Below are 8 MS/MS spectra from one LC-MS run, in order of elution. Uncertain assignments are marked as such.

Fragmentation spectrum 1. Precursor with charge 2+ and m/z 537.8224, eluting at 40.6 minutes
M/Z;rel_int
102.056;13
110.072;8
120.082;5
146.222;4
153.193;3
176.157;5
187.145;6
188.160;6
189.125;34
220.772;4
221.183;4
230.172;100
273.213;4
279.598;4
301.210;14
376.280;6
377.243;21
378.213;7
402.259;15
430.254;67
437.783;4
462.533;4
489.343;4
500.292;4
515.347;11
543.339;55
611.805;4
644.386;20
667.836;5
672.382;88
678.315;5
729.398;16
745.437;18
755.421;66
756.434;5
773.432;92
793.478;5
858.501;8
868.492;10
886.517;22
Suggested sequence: (+229.16)-AELETILG
Conf.: probable, 90%
Fragment matches:
- intact tag, 230.172
- b5, 773.432
- b4, 672.382
- b2, 430.254
- b5-H2O, 755.421
- b3, 543.339
- y2, 189.125
- b6, 886.517
- a4, 644.386
- a5, 745.437
- a2, 402.259
- b1, 301.210
- imm. E, 102.056
- a3, 515.347
- a1, 273.213

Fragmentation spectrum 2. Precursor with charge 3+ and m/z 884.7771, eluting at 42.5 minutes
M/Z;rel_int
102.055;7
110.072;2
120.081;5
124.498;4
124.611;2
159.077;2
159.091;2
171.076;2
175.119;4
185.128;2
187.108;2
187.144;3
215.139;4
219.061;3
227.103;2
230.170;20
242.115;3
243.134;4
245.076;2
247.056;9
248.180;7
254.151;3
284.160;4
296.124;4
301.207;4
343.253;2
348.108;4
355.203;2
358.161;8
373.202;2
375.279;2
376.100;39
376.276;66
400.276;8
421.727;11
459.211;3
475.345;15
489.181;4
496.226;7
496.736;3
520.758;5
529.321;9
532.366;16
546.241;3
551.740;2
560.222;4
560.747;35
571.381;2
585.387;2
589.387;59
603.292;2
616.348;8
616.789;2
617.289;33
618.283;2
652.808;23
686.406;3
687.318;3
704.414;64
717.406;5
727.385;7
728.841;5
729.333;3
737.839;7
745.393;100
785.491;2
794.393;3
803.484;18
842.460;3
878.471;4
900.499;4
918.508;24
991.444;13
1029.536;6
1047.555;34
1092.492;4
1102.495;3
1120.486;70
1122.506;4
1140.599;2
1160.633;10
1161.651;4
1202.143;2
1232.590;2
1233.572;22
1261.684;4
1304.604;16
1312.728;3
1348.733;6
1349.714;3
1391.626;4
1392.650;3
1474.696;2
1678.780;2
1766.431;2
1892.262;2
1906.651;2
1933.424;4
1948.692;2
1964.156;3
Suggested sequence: [+229.1629]-AVESEPC[+45.9877]EIASTLEDVDGGVK[+229.1629]
Conf.: probable, 90%
Fragment matches:
- b5, 745.393
- b8, 1120.486
- y1, 376.276
- y5, 704.414
- y4, 589.387
- int(EPC[+45.9877]), 376.100
- y8, 1047.555
- y7, 918.508
- b9, 1233.572
- intact tag, 230.170
- y6, 803.484
- b10, 1304.604
- y3, 532.366
- y2, 475.345
- b7, 991.444
- y9, 1160.633
- b3, 529.321
- int(PC[+45.9877]), 247.056
- int(LED), 358.161
- b2, 400.276
- b4, 616.348
- imm. E, 102.055
- b5-H2O, 727.385
- y8-H2O, 1029.536
- a8, 1092.492
- int(EI), 243.134
- y10, 1261.684
- b1, 301.207
- y7-H2O, 900.499
- int(PC[+45.9877]EI), 489.181
- int(PC[+45.9877]EIA), 560.222
- int(TL), 215.139
- int(TLED), 459.211
- int(TL-CO), 187.144
- y5-H2O, 686.406
- int(PC[+45.9877]-CO), 219.061
- int(AS), 159.077
- y4-H2O, 571.381
- int(IA), 185.128
- int(EP), 227.103
- int(ED), 245.076

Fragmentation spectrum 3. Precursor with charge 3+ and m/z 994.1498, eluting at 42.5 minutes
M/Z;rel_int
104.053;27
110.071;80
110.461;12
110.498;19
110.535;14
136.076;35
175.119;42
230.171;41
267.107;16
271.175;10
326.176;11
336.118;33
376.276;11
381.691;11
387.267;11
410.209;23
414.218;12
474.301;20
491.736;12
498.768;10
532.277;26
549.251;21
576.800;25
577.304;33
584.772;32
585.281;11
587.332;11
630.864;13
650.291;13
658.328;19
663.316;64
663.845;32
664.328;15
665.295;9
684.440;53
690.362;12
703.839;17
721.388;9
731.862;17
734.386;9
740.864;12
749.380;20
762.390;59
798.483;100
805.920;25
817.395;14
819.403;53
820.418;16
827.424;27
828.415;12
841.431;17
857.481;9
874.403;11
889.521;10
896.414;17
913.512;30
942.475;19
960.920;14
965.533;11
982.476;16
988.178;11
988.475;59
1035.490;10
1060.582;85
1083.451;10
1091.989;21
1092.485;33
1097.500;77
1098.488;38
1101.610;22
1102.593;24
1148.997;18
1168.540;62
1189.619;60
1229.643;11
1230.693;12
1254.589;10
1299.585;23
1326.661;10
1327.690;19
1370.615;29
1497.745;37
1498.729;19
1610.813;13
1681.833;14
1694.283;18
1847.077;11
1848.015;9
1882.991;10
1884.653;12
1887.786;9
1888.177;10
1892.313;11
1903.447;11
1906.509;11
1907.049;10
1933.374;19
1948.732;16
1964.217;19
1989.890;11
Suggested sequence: (+229.16)-GMNMVGYDAMALGNHEFDNPLSVLR
Conf.: probable, 90%
Fragment matches:
- y7, 798.483
- y9, 1060.582
- imm. H, 110.071
- b8, 1097.500
- b4, 663.316
- b9, 1168.540
- y10, 1189.619
- prec-NH3^3, 988.475
- b5, 762.390
- b6, 819.403
- y6, 684.440
- y1, 175.119
- intact tag, 230.171
- y13, 1497.745
- imm. Y, 136.076
- b18^2 13C, 1092.485
- int(GYD), 336.118
- y11^2, 663.845
- y8, 913.512
- b11, 1370.615
- imm. M, 104.053
- b3, 532.277
- y14^2, 805.920
- b10, 1299.585
- b18^2, 1091.989
- y4, 474.301
- y13^2, 749.380
- y17^2, 942.475
- b19^2, 1148.997
- b15^2, 896.414
- y15^2, 841.431
- b7, 982.476
- int(HE), 267.107
- b16^2, 960.920
- y15, 1681.833
- y14, 1610.813
- y13-NH3^2, 740.864
- y3, 387.267
- y2-NH3, 271.175
- b18-NH3^2, 1083.451
- y11, 1326.661
- a5, 734.386

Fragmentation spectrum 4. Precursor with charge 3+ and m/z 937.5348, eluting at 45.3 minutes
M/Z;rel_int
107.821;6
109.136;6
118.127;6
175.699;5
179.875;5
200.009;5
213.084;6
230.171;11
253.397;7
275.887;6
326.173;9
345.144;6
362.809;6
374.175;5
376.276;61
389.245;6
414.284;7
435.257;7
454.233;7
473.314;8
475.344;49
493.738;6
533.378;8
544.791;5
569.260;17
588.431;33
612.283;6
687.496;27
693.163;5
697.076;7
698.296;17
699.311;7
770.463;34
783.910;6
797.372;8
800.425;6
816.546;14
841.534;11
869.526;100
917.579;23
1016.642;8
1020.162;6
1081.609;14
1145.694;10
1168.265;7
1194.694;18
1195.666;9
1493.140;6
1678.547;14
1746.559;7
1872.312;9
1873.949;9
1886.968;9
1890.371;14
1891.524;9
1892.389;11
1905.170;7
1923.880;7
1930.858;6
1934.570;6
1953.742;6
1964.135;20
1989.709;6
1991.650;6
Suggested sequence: (+229.16)-AIEINVPDIGADEVEVTEVLVK(+229.16)
Conf.: confident, 99%
Fragment matches:
- b6, 869.526
- y1, 376.276
- y2, 475.344
- b5, 770.463
- y3, 588.431
- y4, 687.496
- y6, 917.579
- b9, 1194.694
- int(PDIGAD), 569.260
- b8, 1081.609
- y5, 816.546
- intact tag, 230.171
- a6, 841.534
- y8, 1145.694
- int(PDI), 326.173
- y7, 1016.642
- int(PDIGA), 454.233
- b2, 414.284
- y13-NH3^2, 800.425

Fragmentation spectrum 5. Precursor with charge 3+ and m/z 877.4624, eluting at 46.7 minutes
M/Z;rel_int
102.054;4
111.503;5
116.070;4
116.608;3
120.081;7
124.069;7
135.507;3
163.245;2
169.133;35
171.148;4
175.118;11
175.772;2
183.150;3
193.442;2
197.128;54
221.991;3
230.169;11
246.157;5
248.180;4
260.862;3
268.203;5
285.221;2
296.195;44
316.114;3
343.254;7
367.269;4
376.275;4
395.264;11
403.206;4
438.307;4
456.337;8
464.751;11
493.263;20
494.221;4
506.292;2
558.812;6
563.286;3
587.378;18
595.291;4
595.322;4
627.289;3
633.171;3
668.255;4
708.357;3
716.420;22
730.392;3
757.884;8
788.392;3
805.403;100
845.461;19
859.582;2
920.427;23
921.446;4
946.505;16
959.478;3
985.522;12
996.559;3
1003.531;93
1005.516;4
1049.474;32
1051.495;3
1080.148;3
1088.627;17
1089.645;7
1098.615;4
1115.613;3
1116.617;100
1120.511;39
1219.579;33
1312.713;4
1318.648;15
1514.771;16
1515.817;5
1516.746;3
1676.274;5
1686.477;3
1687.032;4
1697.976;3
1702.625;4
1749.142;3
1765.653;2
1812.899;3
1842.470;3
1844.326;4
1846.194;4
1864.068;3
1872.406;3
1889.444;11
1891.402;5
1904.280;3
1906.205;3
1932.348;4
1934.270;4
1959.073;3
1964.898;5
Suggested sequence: [+229.1629]-LLMEETGIPVVVAEDPLTC[+45.9877]VAR
Conf.: probable, 90%
Fragment matches:
- y7, 805.403
- b8, 1116.617
- b7, 1003.531
- int(PV), 197.128
- int(PVV), 296.195
- y10, 1120.511
- int(PV-CO), 169.133
- y11, 1219.579
- y9, 1049.474
- y8, 920.427
- b4, 716.420
- b5, 845.461
- b3, 587.378
- a8, 1088.627
- y14, 1514.771
- b6, 946.505
- y12, 1318.648
- b7-H2O, 985.522
- intact tag, 230.169
- int(PVVV), 395.264
- y1, 175.118
- b2, 456.337
- y14^2, 757.884
- b1, 343.254
- y2, 246.157
- y4, 494.221
- imm. E, 102.054
- b8-H2O, 1098.615
- y7^2, 403.206
- y6, 708.357
- int(AED), 316.114

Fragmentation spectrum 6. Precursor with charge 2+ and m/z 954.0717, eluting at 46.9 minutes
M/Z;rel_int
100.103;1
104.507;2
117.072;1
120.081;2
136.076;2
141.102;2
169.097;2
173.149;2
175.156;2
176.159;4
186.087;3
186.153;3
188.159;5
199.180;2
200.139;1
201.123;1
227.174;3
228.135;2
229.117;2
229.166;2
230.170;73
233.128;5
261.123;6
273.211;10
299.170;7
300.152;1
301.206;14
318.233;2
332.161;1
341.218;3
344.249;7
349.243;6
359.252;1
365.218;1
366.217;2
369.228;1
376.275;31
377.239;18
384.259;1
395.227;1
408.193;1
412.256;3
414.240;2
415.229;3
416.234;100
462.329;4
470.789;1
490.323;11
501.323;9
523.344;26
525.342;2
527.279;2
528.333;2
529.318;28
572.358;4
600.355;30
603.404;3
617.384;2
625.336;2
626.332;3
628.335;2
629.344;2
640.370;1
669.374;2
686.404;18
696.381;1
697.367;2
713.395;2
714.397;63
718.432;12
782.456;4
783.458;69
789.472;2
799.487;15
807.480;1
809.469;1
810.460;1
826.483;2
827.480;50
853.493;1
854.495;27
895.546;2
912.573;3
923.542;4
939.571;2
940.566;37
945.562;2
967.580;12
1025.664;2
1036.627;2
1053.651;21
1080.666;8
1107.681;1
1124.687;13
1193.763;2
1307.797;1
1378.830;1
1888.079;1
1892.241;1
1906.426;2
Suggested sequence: (+229.16)-ADIANLLLAPYFK(+229.16)
Conf.: probable, 90%
Fragment matches:
- b2, 416.234
- intact tag, 230.170
- y4, 783.458
- b5, 714.397
- b6, 827.480
- b7, 940.566
- y1, 376.275
- b4, 600.355
- b3, 529.318
- y5, 854.495
- y2, 523.344
- b8, 1053.651
- y3, 686.404
- a6, 799.487
- b1, 301.206
- b9, 1124.687
- y6, 967.580
- a1, 273.211
- a3, 501.323
- y7, 1080.666
- int(IAN), 299.170
- int(PY), 261.123
- int(PY-CO), 233.128
- b7-NH3, 923.542
- a4, 572.358
- a7, 912.573
- int(IANL), 412.256
- int(AN), 186.087
- int(LL), 227.174
- int(NLL), 341.218
- int(NL), 228.135
- int(AP), 169.097
- y3-NH3, 669.374
- imm. Y, 136.076
- prec-NH3^2, 945.562
- int(AP-CO), 141.102
- b5-NH3, 697.367
- imm. F, 120.081
- int(DI), 229.117
- b8-NH3, 1036.627
- int(LL-CO), 199.180
- int(DI-CO), 201.123
- int(NL-CO), 200.139
- y9, 1307.797
- int(PYF), 408.193
- b6-NH3, 810.460
- y10, 1378.830
- int(DIA), 300.152
- b6-H2O, 809.469
- int(APY), 332.161
- b5-H2O, 696.381
- y1-NH3, 359.252

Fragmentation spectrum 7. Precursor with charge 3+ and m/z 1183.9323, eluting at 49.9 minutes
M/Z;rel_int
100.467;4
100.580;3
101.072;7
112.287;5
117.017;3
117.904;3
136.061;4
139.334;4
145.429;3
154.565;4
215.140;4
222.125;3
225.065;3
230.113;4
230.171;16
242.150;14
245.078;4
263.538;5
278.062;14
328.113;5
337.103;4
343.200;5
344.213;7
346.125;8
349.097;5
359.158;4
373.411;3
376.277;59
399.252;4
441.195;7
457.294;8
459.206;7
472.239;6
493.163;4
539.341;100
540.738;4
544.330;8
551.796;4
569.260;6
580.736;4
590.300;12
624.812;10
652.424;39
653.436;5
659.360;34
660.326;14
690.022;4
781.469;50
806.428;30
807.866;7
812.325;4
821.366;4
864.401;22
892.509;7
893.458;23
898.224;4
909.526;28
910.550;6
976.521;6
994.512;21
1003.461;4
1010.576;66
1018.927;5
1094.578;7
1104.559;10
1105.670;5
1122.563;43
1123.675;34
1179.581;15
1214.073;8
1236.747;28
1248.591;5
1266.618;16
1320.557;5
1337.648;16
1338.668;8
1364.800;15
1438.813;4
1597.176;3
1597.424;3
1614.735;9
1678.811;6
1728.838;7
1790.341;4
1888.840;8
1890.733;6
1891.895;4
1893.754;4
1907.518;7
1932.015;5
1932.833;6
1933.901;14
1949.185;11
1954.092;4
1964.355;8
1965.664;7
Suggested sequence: [+229.1629]-NLSDFSTQGSAC[+45.9877]QIDETLQLLTQEIYK[+229.1629]
Conf.: probable, 90%
Fragment matches:
- y2, 539.341
- y6, 1010.576
- y1, 376.277
- y4, 781.469
- b8, 1122.563
- y3, 652.424
- b4, 659.360
- b5, 806.428
- y5, 909.526
- y8, 1236.747
- b6, 893.458
- b7, 994.512
- b10, 1266.618
- intact tag, 230.171
- b11, 1337.648
- b9, 1179.581
- y9, 1364.800
- int(QI), 242.150
- int(C[+45.9877]Q), 278.062
- b8-H2O, 1104.559
- b3, 544.330
- b2, 457.294
- int(DET), 346.125
- int(IDET), 459.206
- y5-NH3, 892.509
- b1, 344.213
- imm. Q, 101.072
- int(ETLQ), 472.239
- int(TLQ), 343.200
- int(DET-H2O), 328.113
- b10-H2O, 1248.591
- int(TQE), 359.158
- int(TL), 215.140
- int(DE), 245.078
- int(TQ), 230.113

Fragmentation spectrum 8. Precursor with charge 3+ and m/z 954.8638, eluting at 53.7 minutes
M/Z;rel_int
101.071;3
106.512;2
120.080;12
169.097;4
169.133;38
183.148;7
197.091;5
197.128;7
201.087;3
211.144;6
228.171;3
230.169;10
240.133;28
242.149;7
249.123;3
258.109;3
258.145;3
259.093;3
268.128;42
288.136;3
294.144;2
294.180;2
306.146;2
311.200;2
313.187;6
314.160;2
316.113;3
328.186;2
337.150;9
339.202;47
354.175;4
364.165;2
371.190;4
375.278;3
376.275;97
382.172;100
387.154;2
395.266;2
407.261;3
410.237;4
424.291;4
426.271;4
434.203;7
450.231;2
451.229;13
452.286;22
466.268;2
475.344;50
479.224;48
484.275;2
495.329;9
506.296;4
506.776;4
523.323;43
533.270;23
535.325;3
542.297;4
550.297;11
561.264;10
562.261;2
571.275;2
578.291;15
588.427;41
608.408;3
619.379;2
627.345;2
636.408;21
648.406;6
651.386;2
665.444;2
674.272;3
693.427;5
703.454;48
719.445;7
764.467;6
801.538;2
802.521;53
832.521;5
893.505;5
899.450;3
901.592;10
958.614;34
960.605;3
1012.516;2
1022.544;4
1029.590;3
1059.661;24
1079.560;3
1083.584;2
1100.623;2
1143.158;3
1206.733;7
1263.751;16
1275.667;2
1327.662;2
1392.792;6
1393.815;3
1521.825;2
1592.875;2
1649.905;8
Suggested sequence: no confident match

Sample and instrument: Peptides were produced with trypsin as the protease. The peptide ions were fragmented by HCD.